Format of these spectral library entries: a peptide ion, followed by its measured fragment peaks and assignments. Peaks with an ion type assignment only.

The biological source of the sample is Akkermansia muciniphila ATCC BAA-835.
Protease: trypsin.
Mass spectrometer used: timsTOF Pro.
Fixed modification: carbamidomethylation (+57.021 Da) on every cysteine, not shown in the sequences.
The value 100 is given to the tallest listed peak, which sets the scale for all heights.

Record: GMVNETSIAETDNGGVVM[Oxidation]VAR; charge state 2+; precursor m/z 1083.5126
345.223	3	y3
402.188	2	b4
492.250	3	y4
531.223	6	b5
591.330	3	y5
615.242	4	b6-NH3
632.266	7	b6
719.302	6	b7
804.388	1	a8
804.445	2	y8
814.373	6	b8-H2O
815.349	2	b8-NH3
832.385	6	b8
885.407	4	b9-H2O
903.418	3	b9
918.481	2	y9
989.472	2	y19^2
1014.449	2	b10-H2O
1032.462	2	b10
1033.518	2	y10
1074.995	14	parent-NH3^2
1134.570	1	y11
1334.617	4	y13
2166.010	100	parent
P(correct): 99%